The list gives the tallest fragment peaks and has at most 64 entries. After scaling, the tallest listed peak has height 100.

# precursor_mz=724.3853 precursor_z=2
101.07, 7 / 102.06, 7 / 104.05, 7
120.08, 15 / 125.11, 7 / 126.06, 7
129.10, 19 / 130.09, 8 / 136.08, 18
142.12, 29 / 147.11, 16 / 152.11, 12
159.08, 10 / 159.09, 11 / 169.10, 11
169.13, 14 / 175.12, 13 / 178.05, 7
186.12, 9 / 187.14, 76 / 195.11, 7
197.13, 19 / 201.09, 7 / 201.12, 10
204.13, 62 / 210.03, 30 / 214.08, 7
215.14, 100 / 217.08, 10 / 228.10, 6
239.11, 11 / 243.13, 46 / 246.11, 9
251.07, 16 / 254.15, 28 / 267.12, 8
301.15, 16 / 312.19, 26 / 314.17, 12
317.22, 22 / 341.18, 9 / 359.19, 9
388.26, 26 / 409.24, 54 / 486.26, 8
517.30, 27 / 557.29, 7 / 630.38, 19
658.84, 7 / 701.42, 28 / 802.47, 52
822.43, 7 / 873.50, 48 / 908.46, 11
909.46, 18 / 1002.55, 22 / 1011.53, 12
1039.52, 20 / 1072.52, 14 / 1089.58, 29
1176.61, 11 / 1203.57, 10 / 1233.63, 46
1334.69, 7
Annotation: 102.06: immonium E; 129.10: y1-H2O; 130.09: y1-NH3; 147.11: y1; 159.08: int(TG); 186.12: y2-H2O; 187.14: a2; 197.13: b2-H2O; 201.09: int(EA); 204.13: y2; 215.14: b2; 217.08: int(SE); 228.10: int(TGS-H2O); 243.13: int(IE); 246.11: int(TGS); 254.15: b3-H2O; 314.17: int(AIE); 317.22: y3; 341.18: b4-H2O; 359.19: b4; 388.26: y4; 517.30: y5; 630.38: y6; 658.84: y14-H2O++; 701.42: y7; 802.47: y8; 873.50: y9; 1002.55: y10; 1089.58: y11; 1176.61: y12; 1233.63: y13; 1334.69: y14
Rank 1: LTGSSEATAIEAIGK
Match probability: 0.99
Modifications: none; Formula: C61H106N16O24; Theoretical neutral mass: 1446.7566 Da; Intensity explained: 64%; Cleavages seen: 14 of 14; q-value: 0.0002; From protein: Band 7 domain-containing protein (PLOB_00011449, A0ABN8NHJ8); Position in protein: 332-346; Observed mass: 1446.756 Da; Residues the ladder does not order: none

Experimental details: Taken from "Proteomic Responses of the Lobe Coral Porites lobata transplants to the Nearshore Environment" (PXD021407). Biological source: Porites lobata. The sample: material: coral fragment; extract: host S9 post-mitochondrial protein fraction, tryptic digest. Digestion was done with trypsin. Recorded with HCD fragmentation (instrument: Q Exactive).